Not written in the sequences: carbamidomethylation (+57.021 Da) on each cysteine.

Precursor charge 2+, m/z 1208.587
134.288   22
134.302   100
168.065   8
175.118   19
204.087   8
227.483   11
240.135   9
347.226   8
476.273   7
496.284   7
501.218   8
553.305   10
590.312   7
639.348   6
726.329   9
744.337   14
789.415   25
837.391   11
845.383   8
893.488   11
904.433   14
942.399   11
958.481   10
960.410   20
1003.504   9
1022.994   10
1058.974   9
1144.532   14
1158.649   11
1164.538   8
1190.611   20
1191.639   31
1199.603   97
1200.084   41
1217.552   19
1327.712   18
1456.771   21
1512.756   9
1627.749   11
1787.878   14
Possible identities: {"EELEKDTDEKPVVDAQNEVTK": "confident"}
Modified residues: none; Formula: C101H166N26O42; Explained intensity: 56%; Cleavages seen: 14 of 20; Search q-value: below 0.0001
Marked peaks:
347.226 y3
476.273 y4
501.218 b4
590.312 y5
726.329 b6-H2O
744.337 b6
789.415 y7
845.383 b7
904.433 y8
942.399 b8-H2O
958.481 y17++
960.410 b8
1003.504 y9
1022.994 y18++
1199.603 precursor-H2O++
1200.084 precursor-NH3++
1217.552 b10
1327.712 y12
1456.771 y13
1512.756 b13
1627.749 b14
1787.878 y16

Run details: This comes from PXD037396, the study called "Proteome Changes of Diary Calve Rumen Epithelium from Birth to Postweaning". The sample comes from Bos taurus. The sample: strain: Holstein; material: rumen epithelium. Protease: trypsin. Fragmentation by HCD; spectra measured on Q Exactive HF.